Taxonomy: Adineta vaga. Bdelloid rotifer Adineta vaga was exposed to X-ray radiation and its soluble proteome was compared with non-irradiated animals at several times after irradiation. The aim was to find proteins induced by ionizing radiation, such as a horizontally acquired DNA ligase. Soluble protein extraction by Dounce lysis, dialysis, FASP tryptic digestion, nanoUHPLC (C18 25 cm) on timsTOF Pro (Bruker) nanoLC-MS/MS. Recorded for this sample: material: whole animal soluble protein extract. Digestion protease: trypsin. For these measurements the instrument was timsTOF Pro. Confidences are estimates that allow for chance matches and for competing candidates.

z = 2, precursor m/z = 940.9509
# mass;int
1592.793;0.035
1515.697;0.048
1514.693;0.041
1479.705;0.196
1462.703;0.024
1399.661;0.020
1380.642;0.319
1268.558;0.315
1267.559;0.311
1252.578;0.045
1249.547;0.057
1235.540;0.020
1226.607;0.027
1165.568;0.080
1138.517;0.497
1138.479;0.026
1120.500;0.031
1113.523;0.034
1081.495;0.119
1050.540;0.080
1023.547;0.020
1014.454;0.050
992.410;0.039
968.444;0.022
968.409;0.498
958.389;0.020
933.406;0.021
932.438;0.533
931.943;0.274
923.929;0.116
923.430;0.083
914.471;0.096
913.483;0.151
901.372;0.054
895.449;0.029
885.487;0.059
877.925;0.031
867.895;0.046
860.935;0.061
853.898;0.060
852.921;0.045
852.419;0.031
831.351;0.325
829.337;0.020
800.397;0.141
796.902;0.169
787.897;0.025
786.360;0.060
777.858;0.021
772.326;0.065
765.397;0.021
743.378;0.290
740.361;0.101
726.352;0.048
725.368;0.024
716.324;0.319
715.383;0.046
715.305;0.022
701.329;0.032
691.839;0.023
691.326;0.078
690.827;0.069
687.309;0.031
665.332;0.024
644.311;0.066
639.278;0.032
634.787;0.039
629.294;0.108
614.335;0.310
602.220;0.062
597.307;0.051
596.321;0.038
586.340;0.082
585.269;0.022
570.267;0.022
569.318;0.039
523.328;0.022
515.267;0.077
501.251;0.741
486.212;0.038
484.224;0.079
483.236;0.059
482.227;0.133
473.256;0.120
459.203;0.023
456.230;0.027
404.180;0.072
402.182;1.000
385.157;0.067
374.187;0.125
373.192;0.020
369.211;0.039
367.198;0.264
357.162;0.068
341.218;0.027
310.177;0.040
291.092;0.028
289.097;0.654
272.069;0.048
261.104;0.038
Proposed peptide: C[+71.0371]QVVLEGLHDSFDGYK
Posterior probability: 0.70
Observed mass: 1879.887 Da
Annotation: y2 (310.177), y3 (367.198), a3 (374.187), b3-NH3 (385.157), b3 (402.182), a4 (473.256), y4 (482.227), b4-H2O (483.236), b4-NH3 (484.224), b4 (501.251), a5 (586.340), b5-H2O (596.321), b5-NH3 (597.307), b5 (614.335), y5 (629.294), y12 2+ (690.827), b12-H2O 2+ (691.326), a6 (715.383), y6 (716.324), b6-H2O (725.368), b6-NH3 (726.352), y13 2+ (740.361), b6 (743.378), b14-NH3 2+ (777.858), b14 2+ (786.360), b7 (800.397), y7 (831.351), b15 2+ (867.895), a8 (885.487), b8 (913.483), precursor-H2O 2+ (931.943), precursor-NH3 2+ (932.438), y8 (968.409), b9 (1050.540), y9 (1081.495), y10-H2O (1120.500), y10 (1138.517), b10 (1165.568), y11-H2O (1249.547), y11 (1267.559), y11 13C (1268.558), y12 (1380.642), b12 (1399.661), y13-NH3 (1462.703), y13 (1479.705), b13 (1514.693), b13 13C (1515.697)